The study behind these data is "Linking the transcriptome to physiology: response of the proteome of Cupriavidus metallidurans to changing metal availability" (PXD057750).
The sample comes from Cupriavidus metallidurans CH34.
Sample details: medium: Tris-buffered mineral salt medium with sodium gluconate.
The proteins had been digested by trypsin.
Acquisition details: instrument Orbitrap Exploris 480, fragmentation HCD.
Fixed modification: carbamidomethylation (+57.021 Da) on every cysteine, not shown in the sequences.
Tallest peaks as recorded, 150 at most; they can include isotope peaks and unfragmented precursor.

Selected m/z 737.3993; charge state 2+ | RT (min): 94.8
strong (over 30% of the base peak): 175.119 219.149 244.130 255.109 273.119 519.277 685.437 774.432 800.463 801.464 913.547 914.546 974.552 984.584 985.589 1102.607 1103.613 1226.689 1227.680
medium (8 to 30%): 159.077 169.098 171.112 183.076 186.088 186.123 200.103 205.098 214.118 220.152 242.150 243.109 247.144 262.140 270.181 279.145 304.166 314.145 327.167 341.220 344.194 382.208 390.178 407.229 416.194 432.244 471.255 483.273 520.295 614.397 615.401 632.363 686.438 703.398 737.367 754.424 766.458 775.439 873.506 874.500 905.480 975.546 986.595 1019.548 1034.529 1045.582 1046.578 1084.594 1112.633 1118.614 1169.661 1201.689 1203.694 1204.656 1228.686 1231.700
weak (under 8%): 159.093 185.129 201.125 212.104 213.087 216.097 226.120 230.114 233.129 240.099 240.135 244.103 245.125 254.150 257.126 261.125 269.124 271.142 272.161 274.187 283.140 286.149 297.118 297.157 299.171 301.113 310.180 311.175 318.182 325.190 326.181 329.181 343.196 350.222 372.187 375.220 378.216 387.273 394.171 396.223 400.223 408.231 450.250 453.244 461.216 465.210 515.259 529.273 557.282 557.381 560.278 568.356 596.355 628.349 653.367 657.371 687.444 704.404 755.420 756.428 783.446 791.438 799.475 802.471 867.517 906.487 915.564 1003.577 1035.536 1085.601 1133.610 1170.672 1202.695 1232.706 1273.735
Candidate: GTNVGATVAALSGLDK [confident, 99%]
PTMs: none
Molecular formula: C62H108N18O23
Theoretical neutral mass: 1472.7835 Da
Precursor error: +0.4 ppm
Backbone bonds with an ion: 13 of 15
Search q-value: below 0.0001
Protein match: UDP-N-acetylmuramoylalanine--D-glutamate ligase (murD, Q1LIM4)
Position in protein: 379-394
Measured neutral mass: 1472.784 Da
Residues whose order the peaks leave open: G1-T2, D15-K16
What each peak is: 159.077 [b2], 212.104 [internal GAT-H2O], 230.114 [internal GAT], 242.150 [internal VAA], 244.130 [y2-H2O], 245.125 [a3], 254.150 [internal ATV-H2O], 255.109 [b3-H2O], 262.140 [y2], 271.142 [internal NVG], 272.161 [internal ATV], 273.119 [b3], 329.181 [internal VGAT], 343.196 [internal ATVA], 344.194 [a4], 372.187 [b4], 375.220 [y3], 432.244 [y4], 519.277 [y5], 632.363 [y6], 703.398 [y7], 704.404 [y7 isotope], 756.428 [y8-H2O], 774.432 [y8], 775.439 [y8 isotope], 873.506 [y9], 974.552 [y10], 1045.582 [y11], 1046.578 [y11 isotope], 1084.594 [y12-H2O], 1085.601 [y12-H2O isotope], 1102.607 [y12], 1103.613 [y12 isotope], 1201.689 [y13], 1202.695 [y13 isotope]
Probable co-eluting peptide: AQTGIFVVHIPYK/2 at m/z 736.92, with 200.103 [b2], 407.229 [y3], 471.255 [b5], 657.371 [y5], 1273.735 [y11]